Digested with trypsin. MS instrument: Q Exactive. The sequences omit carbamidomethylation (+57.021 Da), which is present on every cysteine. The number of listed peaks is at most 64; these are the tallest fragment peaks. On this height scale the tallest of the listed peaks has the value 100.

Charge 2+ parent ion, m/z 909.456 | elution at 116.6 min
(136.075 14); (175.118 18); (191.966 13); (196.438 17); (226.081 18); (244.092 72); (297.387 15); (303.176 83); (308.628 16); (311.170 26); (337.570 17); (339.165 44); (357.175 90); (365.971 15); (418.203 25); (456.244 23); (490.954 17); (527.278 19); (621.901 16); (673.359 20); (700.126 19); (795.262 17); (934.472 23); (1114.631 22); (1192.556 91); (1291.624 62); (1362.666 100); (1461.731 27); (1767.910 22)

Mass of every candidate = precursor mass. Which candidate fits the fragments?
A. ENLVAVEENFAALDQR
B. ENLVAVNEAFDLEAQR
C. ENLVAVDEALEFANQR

The answer is ENLVAVEENFAALDQR, option A.

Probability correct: 99%
Marked peaks: y(1) (175.12); b(2)-H2O (226.08); b(2) (244.09); y(2) (303.18); b(3)-H2O (339.17); b(3) (357.18); y(3) (418.20); b(4) (456.24); b(5) (527.28); y(6) (673.36); y(8) (934.47); y(10) (1192.56); y(11) (1291.62); y(12) (1362.67); y(13) (1461.73)